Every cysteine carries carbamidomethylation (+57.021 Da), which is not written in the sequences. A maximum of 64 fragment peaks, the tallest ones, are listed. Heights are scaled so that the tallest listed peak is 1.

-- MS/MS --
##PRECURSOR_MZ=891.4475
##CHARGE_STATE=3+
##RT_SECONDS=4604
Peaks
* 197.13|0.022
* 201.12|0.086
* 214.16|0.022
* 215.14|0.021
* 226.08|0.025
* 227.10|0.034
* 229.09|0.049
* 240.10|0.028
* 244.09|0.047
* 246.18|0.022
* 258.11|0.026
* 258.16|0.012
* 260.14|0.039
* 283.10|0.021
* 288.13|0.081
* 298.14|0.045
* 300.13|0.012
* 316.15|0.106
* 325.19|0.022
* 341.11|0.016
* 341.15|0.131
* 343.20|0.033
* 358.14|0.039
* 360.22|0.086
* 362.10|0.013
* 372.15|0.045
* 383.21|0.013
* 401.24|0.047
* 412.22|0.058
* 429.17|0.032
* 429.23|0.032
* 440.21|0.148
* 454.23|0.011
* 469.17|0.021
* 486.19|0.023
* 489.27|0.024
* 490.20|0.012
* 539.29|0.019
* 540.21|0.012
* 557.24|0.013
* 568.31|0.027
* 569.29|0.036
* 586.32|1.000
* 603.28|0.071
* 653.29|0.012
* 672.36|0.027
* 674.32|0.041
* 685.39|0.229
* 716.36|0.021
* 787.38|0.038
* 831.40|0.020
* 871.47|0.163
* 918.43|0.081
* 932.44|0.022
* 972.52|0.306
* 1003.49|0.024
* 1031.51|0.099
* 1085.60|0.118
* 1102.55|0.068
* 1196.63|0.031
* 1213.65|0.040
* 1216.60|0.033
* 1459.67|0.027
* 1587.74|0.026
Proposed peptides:
1. VTDIKDDMLANNEQITWVPENVK | 0.99
Formula: C116H186N30O40S; Mass error: +1.6 ppm; Explained intensity: 88%; Bond coverage: 18 of 22; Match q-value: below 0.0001
Peak annotations: y2 (246.18), y3 (360.22), y4 (489.27), y5 (586.32), y6 (685.39), y6++ (343.20), y7 (871.47), y8 (972.52), y9 (1085.60), b2 (201.12), b3 (316.15), b4 (429.23), b6 (672.36), b7 (787.38), b8 (918.43), b9 (1031.51), b10 (1102.55), b11 (1216.60), b13 (1459.67), b14 (1587.74), y5-H2O (568.31), y5-NH3 (569.29), y10-NH3 (1196.63), b3-H2O (298.14), a4 (401.24), internal VP (197.13), internal IT (215.14), internal NE-H2O (226.08), internal PE (227.10), internal NN (229.09), internal EQ-H2O (240.10), internal NE (244.09), internal EQ (258.11), internal TW-CO (260.14), internal TW (288.13), internal ANN (300.13), internal PEN (341.15), internal NNE (358.14), internal DDM (362.10), internal NEQ (372.15), internal ANNE (429.17), internal VPEN (440.21), internal NNEQ (486.19), internal KDDM (490.20)

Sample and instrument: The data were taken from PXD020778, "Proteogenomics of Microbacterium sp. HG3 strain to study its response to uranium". The sample was prepared from Microbacterium sp. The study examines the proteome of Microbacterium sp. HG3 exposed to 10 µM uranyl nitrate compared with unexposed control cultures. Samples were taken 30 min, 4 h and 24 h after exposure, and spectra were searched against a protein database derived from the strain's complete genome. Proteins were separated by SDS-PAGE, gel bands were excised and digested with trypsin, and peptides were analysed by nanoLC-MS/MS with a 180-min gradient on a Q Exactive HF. Enzyme: trypsin. Instrument used: Q Exactive HF.